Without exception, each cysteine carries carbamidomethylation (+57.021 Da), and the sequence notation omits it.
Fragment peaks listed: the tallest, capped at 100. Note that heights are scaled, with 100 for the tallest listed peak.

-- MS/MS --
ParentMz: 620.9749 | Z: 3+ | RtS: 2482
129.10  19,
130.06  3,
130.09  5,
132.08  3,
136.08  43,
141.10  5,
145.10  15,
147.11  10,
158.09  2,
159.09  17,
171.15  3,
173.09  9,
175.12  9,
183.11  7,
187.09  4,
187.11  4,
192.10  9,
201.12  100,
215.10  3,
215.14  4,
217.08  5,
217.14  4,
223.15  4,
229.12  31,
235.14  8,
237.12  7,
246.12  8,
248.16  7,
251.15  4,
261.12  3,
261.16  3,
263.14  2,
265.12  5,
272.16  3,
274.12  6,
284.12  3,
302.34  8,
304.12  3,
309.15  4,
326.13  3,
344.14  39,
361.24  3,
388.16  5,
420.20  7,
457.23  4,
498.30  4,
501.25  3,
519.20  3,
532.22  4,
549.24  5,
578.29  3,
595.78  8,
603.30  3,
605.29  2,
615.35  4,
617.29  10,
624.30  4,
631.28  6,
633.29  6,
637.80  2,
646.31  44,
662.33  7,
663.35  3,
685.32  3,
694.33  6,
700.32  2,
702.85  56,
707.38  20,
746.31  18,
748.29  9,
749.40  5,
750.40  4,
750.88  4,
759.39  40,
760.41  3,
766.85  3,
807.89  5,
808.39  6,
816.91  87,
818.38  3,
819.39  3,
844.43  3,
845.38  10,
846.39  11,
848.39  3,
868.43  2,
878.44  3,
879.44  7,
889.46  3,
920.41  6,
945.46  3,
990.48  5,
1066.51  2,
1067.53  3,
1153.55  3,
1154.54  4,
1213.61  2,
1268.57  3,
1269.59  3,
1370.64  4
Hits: {"DLDLLTNREELENMR": "near certain, 99%"}
Mods: none; Formula: C76H129N23O29S; Backbone bonds with an ion: 10 of 14; Species: Giardia duodenalis; Residues whose order the peaks leave open: D1-L2, N7-R8, N13-M14
Labelled peaks:
y1 175.12
y3 420.20
y4 549.24
y5 662.33
y7 920.41
y9(2+) 595.78
y10(2+) 646.31
y11(2+) 702.85
y12(2+) 759.39
y13(2+) 816.91
b2 229.12
b3 344.14
b4 457.23
y1-NH3 158.09
y4-NH3 532.22
y11-NH3(2+) 694.33
y12-NH3(2+) 750.88
y13-H2O(2+) 807.89
y13-NH3(2+) 808.39
b3-H2O 326.13
a2 201.12
int LT 215.14
Apparently also in the isolation window: KGCEGVDVVYTDSWMSYHITK, charge 4, m/z 619.54; its peaks: y1 147.11, y2 248.16, y3 361.24, y4 498.30, b6 631.28, b7 746.31, b8 845.38, y7 879.44

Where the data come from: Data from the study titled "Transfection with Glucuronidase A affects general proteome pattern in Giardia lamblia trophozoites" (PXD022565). Sample origin: Giardia duodenalis assemblage B. Sample details: strain: WBC6; material: trophozoites; genotype: wild type (untransfected); medium: modified TYI-S-33. Digest: trypsin. The measurements used Q Exactive HF as the mass spectrometer and HCD for fragmentation.